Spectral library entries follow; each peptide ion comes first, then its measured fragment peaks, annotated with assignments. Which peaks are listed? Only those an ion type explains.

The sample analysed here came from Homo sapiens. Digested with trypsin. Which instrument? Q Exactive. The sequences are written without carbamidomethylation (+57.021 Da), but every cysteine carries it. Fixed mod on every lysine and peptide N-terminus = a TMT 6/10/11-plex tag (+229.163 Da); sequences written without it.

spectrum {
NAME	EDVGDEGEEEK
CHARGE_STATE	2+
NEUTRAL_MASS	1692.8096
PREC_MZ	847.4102
# mass/charge, relative abundance, annotation
230.1695, 100, cleaved tag
331.2156, 16, a1
359.2115, 25, b1
376.2744, 44, y1
474.2382, 97, b2
505.3149, 11, y2
545.3081, 10, a3
573.3058, 12, b3
634.3563, 10, y3
659.3084, 10, y10-H2O(2+)
745.3523, 53, b5
820.4205, 14, y5
874.3930, 16, b6
949.4573, 14, y6
1121.5031, 14, y8
1220.5706, 15, y9
1335.5973, 10, y10
}
Estimated confidence: firm